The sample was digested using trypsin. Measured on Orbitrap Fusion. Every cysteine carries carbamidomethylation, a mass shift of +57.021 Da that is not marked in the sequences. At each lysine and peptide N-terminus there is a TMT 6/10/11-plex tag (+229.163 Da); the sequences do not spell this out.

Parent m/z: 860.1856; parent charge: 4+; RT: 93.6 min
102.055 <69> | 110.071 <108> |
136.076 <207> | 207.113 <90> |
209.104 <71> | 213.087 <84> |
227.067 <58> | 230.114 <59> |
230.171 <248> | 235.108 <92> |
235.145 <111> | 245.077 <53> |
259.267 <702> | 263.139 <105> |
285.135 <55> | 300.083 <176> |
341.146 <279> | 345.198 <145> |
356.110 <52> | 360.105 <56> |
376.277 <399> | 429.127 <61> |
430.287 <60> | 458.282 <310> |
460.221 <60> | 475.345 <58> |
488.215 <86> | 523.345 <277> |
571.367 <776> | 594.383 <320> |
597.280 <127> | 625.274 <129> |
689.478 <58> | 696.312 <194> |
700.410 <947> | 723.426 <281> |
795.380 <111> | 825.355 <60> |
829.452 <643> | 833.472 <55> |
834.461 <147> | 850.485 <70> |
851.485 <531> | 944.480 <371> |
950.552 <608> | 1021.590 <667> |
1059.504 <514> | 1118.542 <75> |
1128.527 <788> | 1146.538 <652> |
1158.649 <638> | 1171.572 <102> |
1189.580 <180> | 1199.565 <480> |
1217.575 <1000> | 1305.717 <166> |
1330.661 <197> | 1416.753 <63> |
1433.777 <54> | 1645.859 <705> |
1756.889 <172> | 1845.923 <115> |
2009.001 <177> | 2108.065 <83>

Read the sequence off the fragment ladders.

With a charge of 4+, the precursor at m/z 860.1856 amounts to 3436.713 Da as a neutral molecule.

From the C-terminus, the y series, with water plus one proton (19.018) as its origin:
y1 376.277: +357.259 = K(+229.16)
y2 523.345: +147.068 = F
y3 594.383: +71.038 = A
y4 723.426: +129.043 = E
y5 851.485: +128.059 = Q
y6 950.552: +99.067 = V
y7 1021.590: +71.038 = A
y8 1158.649: +137.059 = H
y9 1305.717: +147.068 = F
y10 1433.777: +128.060 = Q
y12 1645.859: +212.082 = a gap that could be D + P
y14 1845.923: +200.064 = a gap that could be A + E
y15 2009.001: +163.078 = Y
y16 2108.065: +99.064 = V
What is left from the last y ion to MH+: 1329.66 = an unassigned stretch

The b ions, taken from the N-terminus, build up from a proton (1.007):
b1 345.198: +344.191 = D with the terminal +229.16
b2 458.282: +113.084 = L/I
b3 571.367: +113.085 = L/I
b4 700.410: +129.043 = E
b5 829.452: +129.042 = E
b6 944.480: +115.028 = D
b7 1059.504: +115.024 = D
b8 1146.538: +87.034 = S
b9 1217.575: +71.037 = A
b10 1330.661: +113.086 = L/I

The steps fix DLLEEDDSALVY[200.064 Da][212.082 Da]QFHAVQEAFK, where a mass stands for residues that they leave open. Any L could be I.

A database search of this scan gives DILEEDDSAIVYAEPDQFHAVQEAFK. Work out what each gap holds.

Gap 200.064 -> AE (200.080)
Gap 212.082 -> PD (212.080)
Peptide mass: 3436.708 Da (calculated).

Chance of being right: 99%
Peak assignments: immonium E = 102.055, immonium H = 110.071, immonium Y = 136.076, internal YA-CO = 207.113, internal HA = 209.104, internal PD = 213.087, internal ED-H2O = 227.067, cleaved tag = 230.171, internal YA = 235.108, internal VY-CO = 235.145, internal ED = 245.077, internal VY = 263.139, internal FH = 285.135, internal PDQ = 341.146, b1 = 345.198, internal EDD = 360.105, y1 = 376.277, a2 = 430.287, b2 = 458.282, internal PDQF = 488.215, y2 = 523.345, b3 = 571.367, y3 = 594.383, internal PDQFH = 625.274, internal PDQFHA = 696.312, b4 = 700.410, y4 = 723.426, b5 = 829.452, y5-H2O = 833.472, y5-NH3 = 834.461, y5 = 851.485, b6 = 944.480, y6 = 950.552, y7 = 1021.590, b7 = 1059.504, a8 = 1118.542, b8-H2O = 1128.527, b8 = 1146.538, y8 = 1158.649, a9 = 1189.580, b9-H2O = 1199.565, b9 = 1217.575, y9 = 1305.717, b10 = 1330.661, y10-NH3 = 1416.753, y10 = 1433.777, y12 = 1645.859, y13-H2O = 1756.889, y14 = 1845.923, y15 = 2009.001, y16 = 2108.065